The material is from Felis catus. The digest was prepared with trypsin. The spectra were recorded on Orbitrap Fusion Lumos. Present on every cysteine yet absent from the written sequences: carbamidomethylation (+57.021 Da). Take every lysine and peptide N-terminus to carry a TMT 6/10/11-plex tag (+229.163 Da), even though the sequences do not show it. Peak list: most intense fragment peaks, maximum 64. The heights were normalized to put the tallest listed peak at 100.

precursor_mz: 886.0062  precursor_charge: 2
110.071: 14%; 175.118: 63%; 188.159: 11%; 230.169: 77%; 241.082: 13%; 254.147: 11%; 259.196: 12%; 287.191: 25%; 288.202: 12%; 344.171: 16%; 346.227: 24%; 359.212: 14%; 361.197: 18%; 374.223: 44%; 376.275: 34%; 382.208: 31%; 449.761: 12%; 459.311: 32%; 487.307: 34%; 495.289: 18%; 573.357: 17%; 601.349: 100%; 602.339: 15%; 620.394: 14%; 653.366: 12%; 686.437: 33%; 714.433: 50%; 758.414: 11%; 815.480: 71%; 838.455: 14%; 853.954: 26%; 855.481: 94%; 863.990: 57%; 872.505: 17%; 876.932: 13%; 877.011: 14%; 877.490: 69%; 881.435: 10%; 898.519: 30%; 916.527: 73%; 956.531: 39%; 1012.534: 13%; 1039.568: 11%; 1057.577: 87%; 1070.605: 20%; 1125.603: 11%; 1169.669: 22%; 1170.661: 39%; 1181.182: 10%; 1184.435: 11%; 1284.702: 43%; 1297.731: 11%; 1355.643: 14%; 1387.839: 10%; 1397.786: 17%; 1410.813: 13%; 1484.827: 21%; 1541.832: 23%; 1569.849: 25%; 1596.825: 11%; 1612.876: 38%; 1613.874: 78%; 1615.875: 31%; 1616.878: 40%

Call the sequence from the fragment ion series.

For precursor m/z 886.0062 and charge 2+: neutral mass 1769.998 Da.

The y ladder begins at 19.018 (water plus a proton) and is read from the C-terminus:
y1 175.118: +156.100 = R
y2 361.197: +186.079 = W
y4 602.339: +241.142 = a gap that may be L/I + Q (this step gives no order)
y ion 855.481: +253.142 = a gap that may be P + R (this step gives no order)
y ion 956.531: +101.050 = T
y ion 1057.577: +101.046 = T
y ion 1170.661: +113.084 = L/I
y ion 1284.702: +114.041 = N
y ion 1397.786: +113.084 = L/I
y ion 1484.827: +87.041 = S
From the last y ion to the whole peptide (MH+): 286.18 = G with the terminal +229.16

b series, reading in from the N-terminus, initial value a proton (1.007):
b1 287.191: +286.184 = G with the terminal +229.16
b2 374.223: +87.032 = S
b3 487.307: +113.084 = L/I
b4 601.349: +114.042 = N
b5 714.433: +113.084 = L/I
b6 815.480: +101.047 = T
b7 916.527: +101.047 = T
b9 1070.605: +154.078 = a gap that may be G + P (this step gives no order)
b10 1169.669: +99.064 = V
b11 1297.731: +128.062 = Q
b12 1410.813: +113.082 = L/I
Last b -> MH+ - H2O (whole peptide): 342.18 = a gap that may be R + W (this step gives no order)

Together the steps give GSLNLTT[154.078 Da]VQLWR, with each open stretch written as its mass. L stands for leucine or isoleucine, which have the same mass.

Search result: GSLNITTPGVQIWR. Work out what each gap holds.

PG accounts for the 154.078 gap (calc. 154.074).
The whole peptide comes to 1769.999 Da, against 1769.998 measured.

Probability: 0.99
Annotated peaks:
175.118	y1
230.169	cleaved tag
254.147	int(PGV)
259.196	a1
287.191	b1
344.171	y2-NH3
346.227	a2
361.197	y2
374.223	b2
382.208	int(PGVQ)
459.311	a3
487.307	b3
495.289	int(PGVQI)
573.357	a4
601.349	b4
602.339	y4
686.437	a5
714.433	b5
815.480	b6
838.455	y7-NH3
855.481	y7
877.490	parent-NH3++
898.519	b7-H2O
916.527	b7
956.531	y8
1039.568	y9-H2O
1057.577	y9
1070.605	b9
1169.669	b10
1170.661	y10
1284.702	y11
1297.731	b11
1397.786	y12
1410.813	b12
1484.827	y13